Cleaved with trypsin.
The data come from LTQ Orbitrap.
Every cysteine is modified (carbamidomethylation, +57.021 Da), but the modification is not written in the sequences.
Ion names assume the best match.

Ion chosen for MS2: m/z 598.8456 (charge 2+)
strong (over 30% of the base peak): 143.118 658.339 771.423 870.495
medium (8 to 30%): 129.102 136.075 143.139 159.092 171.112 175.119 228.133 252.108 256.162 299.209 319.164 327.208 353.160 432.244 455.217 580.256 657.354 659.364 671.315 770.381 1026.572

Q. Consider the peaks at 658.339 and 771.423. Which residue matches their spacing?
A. The spacing comes out at 113.084. That corresponds to leucine or isoleucine (L/I), residue mass 113.084.

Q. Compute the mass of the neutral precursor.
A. 1195.677 Da, obtained as 2 × (m/z − 1.00728).

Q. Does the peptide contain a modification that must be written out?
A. Yes, as follows: deamidation on N10.

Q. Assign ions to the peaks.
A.
m/z 319.16: y3
m/z 432.24: y4
m/z 658.34: y6
m/z 771.42: y7
m/z 870.50: y8
m/z 1026.57: y10
m/z 171.11: b2
m/z 228.13: b3
m/z 327.21: b4
m/z 129.10: y1-H2O
m/z 143.12: a2
m/z 299.21: a4

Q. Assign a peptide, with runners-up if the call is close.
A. AVGVVLPELN[+0.9840]GK [90%]

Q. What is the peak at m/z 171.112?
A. mz=171.112; ion=b2; description=the first 2 residues (AV), charge 1+

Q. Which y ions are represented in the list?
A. y3, y4, y6, y7, y8 and y10.

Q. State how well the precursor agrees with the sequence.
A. We calculate m/z 598.8479, so the error is -3.8 ppm.